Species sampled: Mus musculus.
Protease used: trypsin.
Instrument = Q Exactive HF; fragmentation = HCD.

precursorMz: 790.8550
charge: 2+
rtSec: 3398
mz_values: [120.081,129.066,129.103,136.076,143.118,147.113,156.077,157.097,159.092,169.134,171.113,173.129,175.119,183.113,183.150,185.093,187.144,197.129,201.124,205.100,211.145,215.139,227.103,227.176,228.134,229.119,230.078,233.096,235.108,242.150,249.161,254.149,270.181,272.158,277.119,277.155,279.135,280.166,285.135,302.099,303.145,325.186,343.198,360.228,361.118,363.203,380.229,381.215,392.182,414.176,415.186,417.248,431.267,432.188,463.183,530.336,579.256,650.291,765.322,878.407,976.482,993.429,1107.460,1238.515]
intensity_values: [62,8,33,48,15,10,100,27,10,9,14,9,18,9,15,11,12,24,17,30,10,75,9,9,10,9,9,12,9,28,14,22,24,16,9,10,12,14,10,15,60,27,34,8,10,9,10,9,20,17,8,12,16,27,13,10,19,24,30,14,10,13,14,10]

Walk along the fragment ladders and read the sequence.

The precursor appears at m/z 790.8550 with charge 2+; its neutral mass is 1579.695 Da.

The y ladder begins at 19.018 (water plus a proton) and is read from the C-terminus:
y1 156.077: +137.059 = H
y2 303.145: +147.068 = F
y3 432.188: +129.043 = E
y4 579.256: +147.068 = F
y5 650.291: +71.035 = A
y6 765.322: +115.031 = D
y7 878.407: +113.085 = L/I
y8 993.429: +115.022 = D
y10 1238.515: +245.086 = a gap, perhaps M + N
Whole peptide (MH+) minus the last y ion: 342.19 = a gap, perhaps R + W

Take a proton (1.007) as the start and read the b series from the N-terminus:
b? 129.066: +128.059 = a gap, perhaps Q, or A + G
b? 242.150: +113.084 = L/I
b? 343.198: +101.048 = T

Sequence with mass gaps: <128.059>LT<245.086>DLDAFEFH. Read L as L or I.

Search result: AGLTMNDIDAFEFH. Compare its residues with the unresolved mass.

128.059 Da is AG, whose residues add up to 128.059.
245.086 Da is MN, whose residues add up to 245.083.
Its calculated mass is 1579.698 Da, and the precursor gives 1579.695.

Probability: 0.99
Fragment matches:
120.081 immonium F
129.066 b2
156.077 y1
242.150 b3
254.149 internal-GLT-H2O
272.158 internal-GLT
285.135 y2-H2O
303.145 y2
325.186 b4-H2O
343.198 b4
361.118 internal-MND
414.176 y3-H2O
415.186 internal-DIDA
432.188 y3
463.183 internal-DAFE
579.256 y4
650.291 y5
765.322 y6
878.407 y7
993.429 y8
1238.515 y10